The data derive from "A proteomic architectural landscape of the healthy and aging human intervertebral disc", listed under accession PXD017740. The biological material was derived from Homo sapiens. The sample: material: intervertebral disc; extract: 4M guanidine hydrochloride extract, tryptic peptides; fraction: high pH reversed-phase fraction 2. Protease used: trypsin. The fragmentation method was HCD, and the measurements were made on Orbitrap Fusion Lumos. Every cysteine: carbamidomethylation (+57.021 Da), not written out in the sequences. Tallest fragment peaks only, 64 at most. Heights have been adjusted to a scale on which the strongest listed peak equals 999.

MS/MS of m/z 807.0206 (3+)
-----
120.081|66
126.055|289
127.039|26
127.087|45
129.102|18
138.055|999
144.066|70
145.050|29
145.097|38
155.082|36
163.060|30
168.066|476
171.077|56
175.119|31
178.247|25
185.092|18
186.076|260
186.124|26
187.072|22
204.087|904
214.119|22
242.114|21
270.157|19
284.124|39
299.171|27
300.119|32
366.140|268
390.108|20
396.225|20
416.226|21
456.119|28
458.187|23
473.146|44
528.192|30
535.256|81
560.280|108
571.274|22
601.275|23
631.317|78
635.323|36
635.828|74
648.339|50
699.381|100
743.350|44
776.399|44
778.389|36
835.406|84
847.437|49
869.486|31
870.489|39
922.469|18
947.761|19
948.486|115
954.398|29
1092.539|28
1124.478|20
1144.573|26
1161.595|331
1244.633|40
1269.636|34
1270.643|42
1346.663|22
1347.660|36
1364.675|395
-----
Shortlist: {"N[+1257.4494]VTAQICIDK": 0.90}
PTMs: an N-glycan of composition HexNAc3Hex4 on N1 | Calculated mass: 2418.0354 Da | Precursor mass error: +1.9 ppm | Intensity explained: 69% | Cleavages seen: 5 of 9 | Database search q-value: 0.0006 | Organism: Homo sapiens | Neutral mass: 2418.040 Da | Order not shown by the fragments: N1-V2, C7-K10
Fragment matches: y4 = 535.26, y5 = 648.34, y6 = 776.40, y7 = 847.44, y8 = 948.49, b2 = 214.12, y1-H2O = 129.10, y5-NH3 = 631.32, a2 = 186.12, HexNAc fragment oxonium = 138.06, HexNAc fragment oxonium = 144.07, HexNAc-2H2O oxonium = 168.07, HexNAc-H2O oxonium = 186.08, HexNAc oxonium = 204.09, HexHexNAc oxonium = 366.14, Hex2HexNAc oxonium = 528.19, Y0 = 1161.60, Y1 = 1364.68